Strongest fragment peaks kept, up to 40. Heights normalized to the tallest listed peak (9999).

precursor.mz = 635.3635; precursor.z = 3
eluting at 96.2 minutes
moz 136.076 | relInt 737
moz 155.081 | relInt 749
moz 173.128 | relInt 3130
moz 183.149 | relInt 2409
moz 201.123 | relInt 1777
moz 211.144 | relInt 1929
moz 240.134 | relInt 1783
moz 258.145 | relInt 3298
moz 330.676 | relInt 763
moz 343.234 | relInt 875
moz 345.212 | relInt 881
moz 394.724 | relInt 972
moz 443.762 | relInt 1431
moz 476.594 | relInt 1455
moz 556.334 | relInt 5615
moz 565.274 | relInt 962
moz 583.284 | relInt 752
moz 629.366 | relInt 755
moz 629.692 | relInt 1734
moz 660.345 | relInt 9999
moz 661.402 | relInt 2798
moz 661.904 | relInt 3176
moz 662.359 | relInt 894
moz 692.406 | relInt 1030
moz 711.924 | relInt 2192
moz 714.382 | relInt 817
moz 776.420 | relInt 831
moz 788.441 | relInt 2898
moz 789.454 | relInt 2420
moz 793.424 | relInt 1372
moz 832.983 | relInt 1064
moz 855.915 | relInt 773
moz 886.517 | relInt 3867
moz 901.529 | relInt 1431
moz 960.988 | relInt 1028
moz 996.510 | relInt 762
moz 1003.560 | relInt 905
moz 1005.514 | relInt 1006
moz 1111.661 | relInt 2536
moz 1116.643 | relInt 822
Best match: [Gln->pyro-Glu]-QKNQTPLPLIKPYAGPR (prob. 90%)
Mods: cyclisation to pyroglutamate on the N-terminus
Matched intensity: 65%
Bonds covered: 7 of 16
Protein match: Transcription initiation factor TFIID subunit 9B (TAF9B, Q9HBM6)
Order not fixed by the main ion series: Q1-K2, N3-Q4, P6-L7, P8-L9, P12-R17
Fragment ions:
moz 136.076 | relInt 737 | annotation immonium Y
moz 155.081 | relInt 749 | annotation GP internal
moz 173.128 | relInt 3130 | annotation ?
moz 183.149 | relInt 2409 | annotation PL-CO internal
moz 201.123 | relInt 1777 | annotation ?
moz 211.144 | relInt 1929 | annotation PL internal
moz 240.134 | relInt 1783 | annotation b2
moz 258.145 | relInt 3298 | annotation ?
moz 330.676 | relInt 763 | annotation y6^2+
moz 343.234 | relInt 875 | annotation ?
moz 345.212 | relInt 881 | annotation ?
moz 394.724 | relInt 972 | annotation y7^2+
moz 443.762 | relInt 1431 | annotation ?
moz 476.594 | relInt 1455 | annotation ?
moz 556.334 | relInt 5615 | annotation y10^2+
moz 565.274 | relInt 962 | annotation b5-H2O
moz 583.284 | relInt 752 | annotation b5
moz 629.366 | relInt 755 | annotation parent-H2O^3+
moz 629.692 | relInt 1734 | annotation parent-NH3^3+
moz 660.345 | relInt 9999 | annotation y6
moz 661.402 | relInt 2798 | annotation y12^2+
moz 661.904 | relInt 3176 | annotation y12^2+ iso1
moz 662.359 | relInt 894 | annotation ?
moz 692.406 | relInt 1030 | annotation ?
moz 711.924 | relInt 2192 | annotation y13^2+
moz 714.382 | relInt 817 | annotation ?
moz 776.420 | relInt 831 | annotation ?
moz 788.441 | relInt 2898 | annotation y7
moz 789.454 | relInt 2420 | annotation ?
moz 793.424 | relInt 1372 | annotation b7
moz 832.983 | relInt 1064 | annotation y15^2+
moz 855.915 | relInt 773 | annotation ?
moz 886.517 | relInt 3867 | annotation ?
moz 901.529 | relInt 1431 | annotation y8
moz 960.988 | relInt 1028 | annotation ?
moz 996.510 | relInt 762 | annotation ?
moz 1003.560 | relInt 905 | annotation b9
moz 1005.514 | relInt 1006 | annotation ?
moz 1111.661 | relInt 2536 | annotation y10
moz 1116.643 | relInt 822 | annotation b10

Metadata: Derived from Homo sapiens. The sample: strain: HEK293T; material: cells. Enzymatic digestion was performed using trypsin. These are HCD spectra.